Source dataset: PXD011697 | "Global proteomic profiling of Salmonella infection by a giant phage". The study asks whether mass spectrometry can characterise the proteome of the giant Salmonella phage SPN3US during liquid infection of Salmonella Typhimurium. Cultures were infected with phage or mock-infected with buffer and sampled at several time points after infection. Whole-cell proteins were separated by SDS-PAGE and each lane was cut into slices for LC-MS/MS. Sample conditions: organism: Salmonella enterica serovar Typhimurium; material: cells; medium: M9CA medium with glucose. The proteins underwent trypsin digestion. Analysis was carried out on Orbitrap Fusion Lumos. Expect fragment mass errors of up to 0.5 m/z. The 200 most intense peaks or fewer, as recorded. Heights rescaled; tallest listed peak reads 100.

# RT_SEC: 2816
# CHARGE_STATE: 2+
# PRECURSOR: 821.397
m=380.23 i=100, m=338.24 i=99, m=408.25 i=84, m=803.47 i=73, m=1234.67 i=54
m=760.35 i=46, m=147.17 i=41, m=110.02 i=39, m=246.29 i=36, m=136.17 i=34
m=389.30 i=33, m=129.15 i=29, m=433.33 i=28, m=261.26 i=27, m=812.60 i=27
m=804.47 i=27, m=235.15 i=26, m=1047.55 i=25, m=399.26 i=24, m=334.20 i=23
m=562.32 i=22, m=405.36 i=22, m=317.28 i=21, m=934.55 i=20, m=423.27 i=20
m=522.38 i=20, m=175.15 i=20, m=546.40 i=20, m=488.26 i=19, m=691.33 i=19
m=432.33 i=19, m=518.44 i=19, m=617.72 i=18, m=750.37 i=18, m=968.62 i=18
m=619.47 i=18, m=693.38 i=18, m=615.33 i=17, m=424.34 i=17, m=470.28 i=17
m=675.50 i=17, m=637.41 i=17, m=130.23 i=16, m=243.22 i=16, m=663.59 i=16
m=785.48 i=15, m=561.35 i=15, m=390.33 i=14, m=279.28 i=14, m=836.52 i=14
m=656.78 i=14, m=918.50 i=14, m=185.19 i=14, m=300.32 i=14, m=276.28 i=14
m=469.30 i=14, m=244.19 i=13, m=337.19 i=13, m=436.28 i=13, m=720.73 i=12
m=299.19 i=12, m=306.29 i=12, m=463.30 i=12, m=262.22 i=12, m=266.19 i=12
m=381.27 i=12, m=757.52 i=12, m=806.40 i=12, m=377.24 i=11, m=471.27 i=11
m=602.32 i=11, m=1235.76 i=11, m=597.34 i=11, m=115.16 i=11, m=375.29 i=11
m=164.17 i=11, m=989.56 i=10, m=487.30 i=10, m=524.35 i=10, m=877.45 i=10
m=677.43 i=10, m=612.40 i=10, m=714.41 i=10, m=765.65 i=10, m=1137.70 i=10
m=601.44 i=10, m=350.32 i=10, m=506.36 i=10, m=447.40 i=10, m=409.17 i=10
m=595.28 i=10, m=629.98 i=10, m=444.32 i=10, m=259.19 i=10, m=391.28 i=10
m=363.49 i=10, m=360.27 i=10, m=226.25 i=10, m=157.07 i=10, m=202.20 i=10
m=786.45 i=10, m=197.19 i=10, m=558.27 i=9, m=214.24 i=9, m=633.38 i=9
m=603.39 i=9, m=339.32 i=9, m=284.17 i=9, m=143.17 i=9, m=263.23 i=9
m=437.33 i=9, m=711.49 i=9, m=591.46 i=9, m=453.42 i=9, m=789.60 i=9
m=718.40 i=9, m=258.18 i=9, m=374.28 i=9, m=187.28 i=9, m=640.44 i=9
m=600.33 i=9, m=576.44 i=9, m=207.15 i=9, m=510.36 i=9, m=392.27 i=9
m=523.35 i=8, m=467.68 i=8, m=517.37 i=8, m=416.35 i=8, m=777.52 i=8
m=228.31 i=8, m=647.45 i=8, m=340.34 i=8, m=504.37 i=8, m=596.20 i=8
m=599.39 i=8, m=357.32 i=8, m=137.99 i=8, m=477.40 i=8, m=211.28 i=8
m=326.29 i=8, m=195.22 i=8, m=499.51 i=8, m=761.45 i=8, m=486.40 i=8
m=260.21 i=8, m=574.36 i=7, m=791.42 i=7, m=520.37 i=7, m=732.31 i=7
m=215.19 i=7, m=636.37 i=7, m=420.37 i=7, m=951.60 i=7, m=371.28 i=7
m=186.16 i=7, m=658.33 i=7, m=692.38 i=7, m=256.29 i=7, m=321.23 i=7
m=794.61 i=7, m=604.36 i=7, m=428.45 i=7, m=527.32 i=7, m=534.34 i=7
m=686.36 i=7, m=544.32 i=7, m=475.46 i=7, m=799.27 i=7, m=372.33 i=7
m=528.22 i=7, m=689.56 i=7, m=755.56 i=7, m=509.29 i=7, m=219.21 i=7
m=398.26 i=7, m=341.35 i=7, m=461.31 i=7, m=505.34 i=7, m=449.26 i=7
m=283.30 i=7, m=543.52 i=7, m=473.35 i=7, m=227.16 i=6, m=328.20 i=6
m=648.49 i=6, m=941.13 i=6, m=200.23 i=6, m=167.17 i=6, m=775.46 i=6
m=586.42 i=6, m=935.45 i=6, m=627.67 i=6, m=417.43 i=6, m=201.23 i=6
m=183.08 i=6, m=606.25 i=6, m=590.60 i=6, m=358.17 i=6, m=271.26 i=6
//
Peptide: AAAGHPGEDAGLYDAVK (prob. 99%)
Calculated monoisotopic mass: 1640.7794 Da | Matched intensity: 27% | Precursor neutral mass: 1640.779 Da | Cleavage: one end was not made by the enzyme | Order not shown by the fragments: G11-L12
Ions assigned:
380.23 → a5
408.25 → b5
1234.67 → y12
147.17 → y1
110.02 → immonium H
246.29 → y2
136.17 → immonium Y
129.15 → y1-H2O
812.60 → precursor-H2O^2
1047.55 → b12
562.32 → b7
317.28 → y3
934.55 → b11 or y9-NH3
691.33 → b8
432.33 → y4
243.22 → a4
836.52 → y8
806.40 → b9
1235.76 → y12 M+1
115.16 → a2
487.30 → b6-H2O
877.45 → b10
409.17 → b5 M+1
595.28 → y5
214.24 → b3
143.17 → b2
477.40 → a6
951.60 → y9
692.38 → b8 M+1
534.34 → a7
686.36 → y13^2
544.32 → b7-H2O
505.34 → b6
271.26 → b4